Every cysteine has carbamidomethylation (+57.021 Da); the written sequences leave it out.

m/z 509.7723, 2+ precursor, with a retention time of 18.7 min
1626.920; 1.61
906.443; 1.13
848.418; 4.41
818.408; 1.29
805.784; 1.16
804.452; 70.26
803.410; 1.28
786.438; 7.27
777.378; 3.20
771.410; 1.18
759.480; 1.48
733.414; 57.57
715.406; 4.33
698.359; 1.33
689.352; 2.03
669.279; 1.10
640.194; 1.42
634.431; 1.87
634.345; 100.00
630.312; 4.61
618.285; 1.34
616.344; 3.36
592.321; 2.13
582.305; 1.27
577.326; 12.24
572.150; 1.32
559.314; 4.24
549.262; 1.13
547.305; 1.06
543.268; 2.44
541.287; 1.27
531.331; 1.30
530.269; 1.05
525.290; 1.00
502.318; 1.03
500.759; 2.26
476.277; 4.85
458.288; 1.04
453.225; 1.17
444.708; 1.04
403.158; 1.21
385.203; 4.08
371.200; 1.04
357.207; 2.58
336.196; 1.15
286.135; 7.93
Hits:
1) DVAVGTLSTR: 0.99
Modified residues: none
Molecular formula: C42H75N13O16
Explained intensity: 85%
Backbone bonds with an ion: 5 of 9
Organism: Periconia digitata
Marked peaks:
476.28,y4
577.33,y5
634.35,y6
733.41,y7
804.45,y8
286.14,b3
385.20,b4
543.27,b6
559.31,y5-H2O
616.34,y6-H2O
715.41,y7-H2O
786.44,y8-H2O
357.21,a4
500.76,parent-H2O++

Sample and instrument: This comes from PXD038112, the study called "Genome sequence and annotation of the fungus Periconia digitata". Sampled organism(s): Periconia digitata. The protease here was trypsin. The data come from timsTOF Pro.